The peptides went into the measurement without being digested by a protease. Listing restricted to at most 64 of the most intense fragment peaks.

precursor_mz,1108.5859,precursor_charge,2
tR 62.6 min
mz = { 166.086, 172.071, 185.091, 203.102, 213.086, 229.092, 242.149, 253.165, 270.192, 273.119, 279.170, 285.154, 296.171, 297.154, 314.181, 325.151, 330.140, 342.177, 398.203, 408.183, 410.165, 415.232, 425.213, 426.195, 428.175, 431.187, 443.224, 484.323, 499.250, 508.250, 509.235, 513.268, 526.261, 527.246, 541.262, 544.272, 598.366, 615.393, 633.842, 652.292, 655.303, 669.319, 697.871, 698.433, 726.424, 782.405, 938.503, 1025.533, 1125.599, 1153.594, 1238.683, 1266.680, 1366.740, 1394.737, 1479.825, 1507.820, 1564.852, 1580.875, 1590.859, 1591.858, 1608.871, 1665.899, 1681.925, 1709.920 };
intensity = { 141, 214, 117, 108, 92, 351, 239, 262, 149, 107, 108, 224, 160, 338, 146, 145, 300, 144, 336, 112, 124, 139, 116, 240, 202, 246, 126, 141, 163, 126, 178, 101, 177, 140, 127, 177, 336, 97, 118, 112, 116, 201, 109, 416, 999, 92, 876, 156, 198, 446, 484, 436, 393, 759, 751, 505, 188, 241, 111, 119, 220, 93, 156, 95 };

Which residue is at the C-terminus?
Phenylalanine, symbol F.

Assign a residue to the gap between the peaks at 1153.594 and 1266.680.
The separation is 113.086, consistent with leucine or isoleucine (L/I) at residue mass 113.084.

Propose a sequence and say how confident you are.
LRTLNQPDSQLQLTTGNGLF 99%

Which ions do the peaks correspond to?
- 166.086: y1
- 279.170: y2
- 270.192: b2
- 484.323: b4
- 598.366: b5
- 726.424: b6
- 938.503: b8
- 1025.533: b9
- 1153.594: b10
- 1266.680: b11
- 633.842: b11^2+
- 1394.737: b12
- 697.871: b12^2+
- 1507.820: b13
- 1608.871: b14
- 1709.920: b15
- 253.165: b2-NH3
- 1590.859: b14-H2O
- 698.433: a6
- 1125.599: a10
- 1238.683: a11
- 1366.740: a12
- 1479.825: a13
- 1580.875: a14
- 1681.925: a15
- 172.071: internal GN
- 185.091: internal PD-CO
- 203.102: internal TT
- 213.086: internal PD
- 229.092: internal GNG
- 242.149: internal QL
- 273.119: internal TGN
- 285.154: internal NGL
- 330.140: internal TGNG
- 342.177: internal GNGL
- 428.175: internal QPDS
- 541.262: internal PDSQL
- 669.319: internal PDSQLQ
- 1591.858: b14-H2O iso1

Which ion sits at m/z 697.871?
m/z 697.871 is identified as b12^2+, representing the first 12 residues (LRTLNQPDSQLQ), charge 2+.

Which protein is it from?
Alpha-1-antitrypsin (SERPINA1, P01009), residues 124 to 143.

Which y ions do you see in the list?
y1 and y2.